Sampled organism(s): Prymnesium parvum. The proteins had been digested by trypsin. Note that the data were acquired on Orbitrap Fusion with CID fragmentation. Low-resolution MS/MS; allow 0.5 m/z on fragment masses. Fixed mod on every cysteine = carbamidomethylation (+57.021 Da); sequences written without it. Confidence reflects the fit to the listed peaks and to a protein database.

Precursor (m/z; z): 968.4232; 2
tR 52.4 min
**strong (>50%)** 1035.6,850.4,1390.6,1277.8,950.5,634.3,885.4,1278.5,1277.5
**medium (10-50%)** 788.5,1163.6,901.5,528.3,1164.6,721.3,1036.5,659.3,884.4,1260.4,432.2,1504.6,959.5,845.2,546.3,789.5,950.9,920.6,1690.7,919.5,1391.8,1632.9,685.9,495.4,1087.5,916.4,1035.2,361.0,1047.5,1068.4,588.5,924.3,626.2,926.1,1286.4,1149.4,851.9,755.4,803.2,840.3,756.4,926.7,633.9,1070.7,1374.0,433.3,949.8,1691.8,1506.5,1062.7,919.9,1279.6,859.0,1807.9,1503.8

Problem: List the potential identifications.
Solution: TDDTLLNQGQESSDADAR
How sure: confident, 99%
Also possible: none

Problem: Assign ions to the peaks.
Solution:
y10 1035.6
y8 850.4
y13 1390.6
y12 1277.8
y6 634.3
y11 1163.6
b8 901.5
b5-H2O 528.3
y11 isotope 1164.6
y7 721.3
y10 isotope 1036.5
b6 659.3
b8-NH3 884.4
y4 432.2
b14 1504.6
prec-H2O(2+) 959.5
b5 546.3
b16 1690.7
y13 isotope 1391.8
y3 361.0
b10-H2O 1068.4
b7-H2O 755.4
y15(2+) 803.2
b16 isotope 1691.8
y14 1503.8

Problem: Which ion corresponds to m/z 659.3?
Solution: mz=659.3; ion=b6; description=the first 6 residues (TDDTLL), charge 1+

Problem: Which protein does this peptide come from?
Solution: ADP,ATP carrier protein (AB1Y20_023288, A0AB34JGC1), residues 301 to 318.

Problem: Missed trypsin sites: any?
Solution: No missed sites.

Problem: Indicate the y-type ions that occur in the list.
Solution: y3, y4, y6, y7, y8, y10, y11, y12, y13, y14 and y15.